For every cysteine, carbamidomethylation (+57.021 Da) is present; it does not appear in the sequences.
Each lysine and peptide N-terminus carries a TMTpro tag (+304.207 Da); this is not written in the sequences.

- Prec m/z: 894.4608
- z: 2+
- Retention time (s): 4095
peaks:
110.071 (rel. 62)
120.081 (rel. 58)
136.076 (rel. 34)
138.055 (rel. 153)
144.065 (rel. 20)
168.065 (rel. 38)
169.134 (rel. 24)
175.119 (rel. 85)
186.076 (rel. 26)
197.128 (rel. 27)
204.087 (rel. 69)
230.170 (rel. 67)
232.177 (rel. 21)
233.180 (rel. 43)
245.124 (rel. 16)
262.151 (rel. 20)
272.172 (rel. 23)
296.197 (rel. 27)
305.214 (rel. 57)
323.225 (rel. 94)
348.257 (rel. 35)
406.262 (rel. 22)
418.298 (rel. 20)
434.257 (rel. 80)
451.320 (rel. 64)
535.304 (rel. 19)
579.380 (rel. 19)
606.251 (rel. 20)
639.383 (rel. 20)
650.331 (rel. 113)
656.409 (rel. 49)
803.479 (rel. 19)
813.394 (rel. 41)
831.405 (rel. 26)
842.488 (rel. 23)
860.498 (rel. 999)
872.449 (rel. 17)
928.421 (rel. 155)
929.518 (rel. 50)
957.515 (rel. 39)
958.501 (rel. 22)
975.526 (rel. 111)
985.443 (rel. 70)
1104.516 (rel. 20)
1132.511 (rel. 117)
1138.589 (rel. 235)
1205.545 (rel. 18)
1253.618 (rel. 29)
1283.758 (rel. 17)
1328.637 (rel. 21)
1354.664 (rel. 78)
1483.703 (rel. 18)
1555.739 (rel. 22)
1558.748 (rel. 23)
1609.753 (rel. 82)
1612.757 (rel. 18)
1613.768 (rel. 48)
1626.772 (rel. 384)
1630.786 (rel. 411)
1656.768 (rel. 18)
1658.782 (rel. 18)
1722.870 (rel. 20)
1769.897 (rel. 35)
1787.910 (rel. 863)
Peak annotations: 860.498 y8; 1787.910 precursor; 1138.589 y10; 928.421 b5; 1132.511 b7; 650.331 b3; 975.526 y9; 175.119 y1; 434.257 b1; 1354.664 y12; 985.443 b6; 120.081 F immonium; 305.214 whole tag; 656.409 y6; 813.394 b4; 957.515 y9-18; 136.076 Y immonium; 1253.618 y11; 296.197 internal-PVV; 197.128 internal-PV; 169.134 internal-PV-28; 842.488 y8-18; 406.262 a1; 958.501 y9-17; 1328.637 b9; 262.151 y2; 1104.516 a7; 639.383 y6-17; 803.479 y7; 535.304 b2; 245.124 y2-17
Top hit: ETDYN[Deamidated]GFPVVVSR
Match confidence: high
Modified residues: deamidation on N5
Error: +0.5 ppm
Bond coverage: 10 of 12
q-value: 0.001
Source protein: H(+)/Cl(-) exchange transporter 4 (Clcn4, P51794)
Taxon: Rattus norvegicus

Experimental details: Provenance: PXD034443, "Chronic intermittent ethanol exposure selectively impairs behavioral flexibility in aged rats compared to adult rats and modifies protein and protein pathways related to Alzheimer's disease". Taxonomy: Rattus norvegicus. Digestion enzyme: trypsin. Mass spectrometer used: Q Exactive HF.